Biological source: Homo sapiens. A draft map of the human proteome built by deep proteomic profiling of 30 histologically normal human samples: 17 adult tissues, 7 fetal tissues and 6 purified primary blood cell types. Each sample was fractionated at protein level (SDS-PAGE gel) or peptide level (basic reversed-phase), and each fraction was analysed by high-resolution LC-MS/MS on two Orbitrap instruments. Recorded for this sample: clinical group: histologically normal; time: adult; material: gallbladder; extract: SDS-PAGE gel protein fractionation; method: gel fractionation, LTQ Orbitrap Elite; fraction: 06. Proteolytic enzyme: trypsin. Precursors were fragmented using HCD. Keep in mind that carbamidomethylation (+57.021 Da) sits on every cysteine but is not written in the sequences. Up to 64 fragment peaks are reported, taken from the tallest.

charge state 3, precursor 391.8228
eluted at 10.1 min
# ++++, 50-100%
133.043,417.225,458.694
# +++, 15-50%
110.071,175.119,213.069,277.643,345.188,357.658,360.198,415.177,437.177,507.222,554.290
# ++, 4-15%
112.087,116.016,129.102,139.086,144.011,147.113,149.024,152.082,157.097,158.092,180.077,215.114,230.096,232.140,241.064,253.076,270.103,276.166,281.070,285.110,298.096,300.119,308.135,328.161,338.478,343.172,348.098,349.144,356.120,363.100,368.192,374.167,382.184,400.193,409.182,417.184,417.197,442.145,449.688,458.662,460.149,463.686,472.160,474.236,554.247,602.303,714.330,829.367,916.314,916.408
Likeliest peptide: CPSDCHGQGR (0.99)
PTMs: only the fixed ones
Calculated mass: 1172.4451 Da
Mass error: +1.2 ppm
Matched intensity: 34%
Backbone bonds with an ion: 6 of 9
Protein match: Tenascin (TNC, P24821)
Protein positions: 563-572
Protein's organism: Homo sapiens
Observed mass: 1172.447 Da
Order taken from the database: P2-D4, H6-G7
Matched peaks: 175.119 -> y1, 232.140 -> y2, 360.198 -> y3, 277.643 -> y5(2+), 357.658 -> y6(2+), 338.478 -> y9(3+), 460.149 -> b4, 158.092 -> y1-NH3, 215.114 -> y2-NH3, 343.172 -> y3-NH3, 400.193 -> y4-NH3, 349.144 -> y6-NH3(2+), 133.043 -> a1, 230.096 -> a2, 270.103 -> internal-CH-CO, 298.096 -> internal-CH, 300.119 -> internal-PSD, 110.071 -> H immonium, 112.087 -> R-NH3 immonium